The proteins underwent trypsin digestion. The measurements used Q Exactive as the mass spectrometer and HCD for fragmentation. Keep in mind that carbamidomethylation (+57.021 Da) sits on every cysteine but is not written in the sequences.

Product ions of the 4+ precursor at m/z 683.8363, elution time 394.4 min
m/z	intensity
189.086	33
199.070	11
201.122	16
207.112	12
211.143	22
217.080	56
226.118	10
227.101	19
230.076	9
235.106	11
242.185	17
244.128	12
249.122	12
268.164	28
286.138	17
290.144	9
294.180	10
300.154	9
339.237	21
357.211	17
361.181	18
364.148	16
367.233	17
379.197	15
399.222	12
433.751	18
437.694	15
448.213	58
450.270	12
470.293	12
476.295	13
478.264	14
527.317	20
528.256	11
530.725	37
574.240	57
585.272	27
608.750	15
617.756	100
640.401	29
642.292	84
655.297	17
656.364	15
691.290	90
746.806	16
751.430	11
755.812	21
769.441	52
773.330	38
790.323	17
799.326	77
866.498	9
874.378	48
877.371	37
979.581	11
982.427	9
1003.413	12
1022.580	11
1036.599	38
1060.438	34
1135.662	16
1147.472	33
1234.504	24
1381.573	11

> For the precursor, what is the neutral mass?
2731.316 Da, obtained as 4 × (m/z − 1.00728).

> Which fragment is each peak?
y2 +DR	290.14
y3 +A	361.18
y4 +S	448.21
y5 +H	585.27
y6 +G	642.29
y7 +M	773.33
y8 +T	874.38
y8²⁺	437.69
y9 +E	1003.41
y10 +G	1060.44
y10²⁺	530.73
y11 +S	1147.47
y11²⁺	574.24
y12 +S	1234.50
y12²⁺	617.76
y13 +F	1381.57
y13²⁺	691.29
y14²⁺ +E	755.81
y15²⁺ +S	799.33
y17²⁺ +GV	877.37
y19³⁺ +PL	655.30
b2 +LK	242.19
b3 +D	357.21
b4 +I	470.29
b5 +G	527.32
b6 +L	640.40
b7 +E	769.44
b8 +P	866.50
b8²⁺	433.75
b9 +L	979.58
b10 +G	1036.60
b11 +V	1135.66
y12-H2O²⁺	608.75
y14-H2O²⁺	746.81
y15-H2O²⁺	790.32
b7-H2O	751.43
int(SE-CO)	189.09
int(SE-H2O)	199.07
int(FS-CO)	207.11
int(PL)	211.14
int(SE)	217.08
int(EP)	227.10
int(FS)	235.11
int(KD)	244.13
int(PLG)	268.16
int(DIG)	286.14
int(GLE)	300.15
int(SEF)	364.15
int(PLGV)	367.23
int(DIGL)	399.22

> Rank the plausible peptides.
LKDIGLEPLGVSEFSSGETMGHSADR
ID confidence: high
Next best: none found

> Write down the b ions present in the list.
b2, b3, b4, b5, b6, b7, b8, b9, b10 and b11.

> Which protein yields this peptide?
acetyl-CoA C-acyltransferase (TRIADDRAFT_50073, B3RSZ4, Trichoplax adhaerens), residues 154 to 179.